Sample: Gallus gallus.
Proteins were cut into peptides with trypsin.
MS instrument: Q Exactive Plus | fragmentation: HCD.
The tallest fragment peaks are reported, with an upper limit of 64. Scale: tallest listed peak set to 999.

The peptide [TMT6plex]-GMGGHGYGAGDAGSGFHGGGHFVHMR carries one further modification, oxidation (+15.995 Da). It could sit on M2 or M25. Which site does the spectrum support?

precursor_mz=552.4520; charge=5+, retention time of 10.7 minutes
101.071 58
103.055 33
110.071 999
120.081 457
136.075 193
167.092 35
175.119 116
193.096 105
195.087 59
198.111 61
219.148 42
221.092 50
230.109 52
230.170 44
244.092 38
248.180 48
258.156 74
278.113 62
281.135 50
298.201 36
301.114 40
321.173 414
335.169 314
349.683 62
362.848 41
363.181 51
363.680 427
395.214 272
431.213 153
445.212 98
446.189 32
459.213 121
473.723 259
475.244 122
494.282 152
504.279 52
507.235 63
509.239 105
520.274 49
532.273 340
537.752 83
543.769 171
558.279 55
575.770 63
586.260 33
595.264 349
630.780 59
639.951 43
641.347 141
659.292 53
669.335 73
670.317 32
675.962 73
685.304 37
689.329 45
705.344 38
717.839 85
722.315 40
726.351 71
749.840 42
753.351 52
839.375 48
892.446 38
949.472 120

The site of modification is M25; the peptide is [TMT6plex]-GMGGHGYGAGDAGSGFHGGGHFVHM[Oxidation]R. Putting the modification on M25 matches b6(2+) at 363.680, b4 at 532.273 and b11(2+) at 595.264; putting it on M2 does not.

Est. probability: 0.99
Interpreted peaks: imm. H 110.071, imm. F 120.081, b6(2+) 363.680, b11(2+) 595.264, b4 532.273, b5(2+) 335.169, y3-CH4SO 395.214, b8(2+) 473.723, imm. Y 136.075, y10-CH4SO(2+) 543.769, y4-CH4SO 494.282, y5-CH4SO 641.347, y3 459.213, y9-CH4SO 949.472, y1 175.119, b9(2+) 509.239, internal-GY-CO 193.096, b7(2+) 445.212, y14-CH4SO(2+) 717.839, b10(2+) 537.752, y2-CH4SO 258.156, b5 669.335, b6 726.351, y10(2+) 575.770, y9(2+) 507.235, internal-GYG 278.113, y3-CH4SO(2+) 198.111, internal-GH 195.087, b12(2+) 630.780, y4 558.279, b13(2+) 659.292, a4 504.279, y3(2+) 230.109, internal-GY 221.092, whole tag 230.170, y14(2+) 749.840, b15-H2O(2+) 722.315, internal-GAGD 301.114, internal-AGD 244.092, y8-CH4SO 892.446, y5 705.344, b21(3+) 685.304, internal-GH-CO 167.092, b11-H2O(2+) 586.260